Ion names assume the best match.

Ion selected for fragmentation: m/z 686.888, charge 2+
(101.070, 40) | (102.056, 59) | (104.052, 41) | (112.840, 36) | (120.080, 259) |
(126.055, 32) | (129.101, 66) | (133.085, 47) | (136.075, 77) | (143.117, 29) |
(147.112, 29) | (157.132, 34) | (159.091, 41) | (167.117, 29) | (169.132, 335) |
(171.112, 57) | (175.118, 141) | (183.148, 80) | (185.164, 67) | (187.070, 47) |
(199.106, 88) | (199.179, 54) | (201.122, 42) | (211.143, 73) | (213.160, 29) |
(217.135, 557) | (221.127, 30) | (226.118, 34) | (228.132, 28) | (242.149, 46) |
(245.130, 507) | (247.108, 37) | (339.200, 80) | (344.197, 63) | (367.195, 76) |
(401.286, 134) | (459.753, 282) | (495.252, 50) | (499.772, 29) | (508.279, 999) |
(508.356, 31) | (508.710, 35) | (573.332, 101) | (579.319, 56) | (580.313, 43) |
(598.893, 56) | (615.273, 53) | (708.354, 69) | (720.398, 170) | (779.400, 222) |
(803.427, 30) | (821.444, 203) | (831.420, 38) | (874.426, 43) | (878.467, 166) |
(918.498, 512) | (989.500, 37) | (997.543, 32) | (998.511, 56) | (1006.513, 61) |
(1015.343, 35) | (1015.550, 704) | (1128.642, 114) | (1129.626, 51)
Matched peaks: y(1) +R = 175.118; y(3) +LL = 401.286; y(5) +GD = 573.332; y(6) +F = 720.398; y(7) +T = 821.444; y(8) +P = 918.498; y(8)++ = 459.753; y(9) +P = 1015.550; y(9)++ = 508.279; y(10) +L = 1128.642; b(2) +LM = 245.130; y(9)-H2O = 997.543; a(2) = 217.135; internal PT-CO = 171.112; internal LP-CO = 183.148; internal PT = 199.106; internal LP = 211.143; internal PPTFGD = 615.273; imm(M) = 104.052; imm(F) = 120.080
Peptide: LMLPPTFGDLLR
Estimated probability: 0.99
Modified residues: none
Formula: C64H105N15O16S
Explained intensity: 66%
Backbone bonds with an ion: 8 of 11
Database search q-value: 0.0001
Precursor neutral mass: 1371.761 Da
Cleavage: one end was not made by the enzyme

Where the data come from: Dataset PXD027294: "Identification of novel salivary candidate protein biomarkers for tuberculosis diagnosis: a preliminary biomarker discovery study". The specimen is from Homo sapiens. Enzymatic digestion was performed using trypsin. Tandem mass spectra were obtained on Q Exactive by means of HCD fragmentation.